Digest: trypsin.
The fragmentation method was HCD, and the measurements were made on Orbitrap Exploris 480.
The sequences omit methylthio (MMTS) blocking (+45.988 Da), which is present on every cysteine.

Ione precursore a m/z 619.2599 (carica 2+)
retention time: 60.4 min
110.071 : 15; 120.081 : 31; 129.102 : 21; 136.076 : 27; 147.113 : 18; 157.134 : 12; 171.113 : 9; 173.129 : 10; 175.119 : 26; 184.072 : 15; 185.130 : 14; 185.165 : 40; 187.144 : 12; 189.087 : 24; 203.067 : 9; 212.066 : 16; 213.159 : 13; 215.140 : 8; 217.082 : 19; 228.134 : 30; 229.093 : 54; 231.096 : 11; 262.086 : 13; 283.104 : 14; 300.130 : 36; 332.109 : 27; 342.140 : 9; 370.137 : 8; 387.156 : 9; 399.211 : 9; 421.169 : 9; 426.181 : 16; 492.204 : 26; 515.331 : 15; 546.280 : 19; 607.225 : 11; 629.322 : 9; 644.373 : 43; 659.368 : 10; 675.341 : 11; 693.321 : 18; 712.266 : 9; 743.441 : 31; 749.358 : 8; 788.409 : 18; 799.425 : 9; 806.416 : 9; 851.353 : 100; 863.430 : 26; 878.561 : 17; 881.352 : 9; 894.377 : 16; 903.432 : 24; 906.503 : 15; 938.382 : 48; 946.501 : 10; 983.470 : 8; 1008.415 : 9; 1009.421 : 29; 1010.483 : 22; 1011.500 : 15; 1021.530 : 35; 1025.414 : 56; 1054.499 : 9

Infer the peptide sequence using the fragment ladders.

Charge 2+ and m/z 619.2599 put the neutral mass of the precursor at 1236.505 Da.

y ladder (C-terminus first), start = water + proton (19.018):
y1 175.119: +156.101 = R
y3 421.169: +246.050 = maybe C(+45.99) + P, or D + M; order not shown
y4 492.204: +71.035 = A
y5 607.225: +115.021 = D
y7 851.353: +244.128 = maybe F + P, or L/I + M; order not shown
y8 938.382: +87.029 = S
y9 1009.421: +71.039 = A
The gap from the last y ion to the whole peptide (MH+) is 228.09, which corresponds to maybe D + L/I, or E + V, or M + P, or N + N; order not shown

The b ladder begins at 1.007 (a proton) and is read from the N-terminus:
b2 229.093: +228.086 = maybe M + P, or N + N; order not shown
b3 300.130: +71.037 = A
b4 387.156: +87.026 = S

Reading, N- to C-terminus: (228.086 Da)AS(244.128 Da)DA(246.050 Da)R (unresolved stretches are given as masses).

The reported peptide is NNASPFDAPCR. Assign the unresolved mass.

NN accounts for the 228.086 gap (calc. 228.086).
PF accounts for the 244.128 gap (calc. 244.121).
PC(mmts) accounts for the 246.050 gap (calc. 246.050).
Total: 1236.502 Da calculated, 1236.505 Da from the precursor.

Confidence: 0.99
What each peak is:
- y1 +R, 175.119
- y3 +PC, 421.169
- y4 +A, 492.204
- y5 +D, 607.225
- y7 +PF, 851.353
- y7^2, 426.181
- y8 +S, 938.382
- y9 +A, 1009.421
- b2 +NN, 229.093
- b3 +A, 300.130
- b4 +S, 387.156
- b2-17, 212.066
- b3-17, 283.104
- b4-17, 370.137
- immonium F, 120.081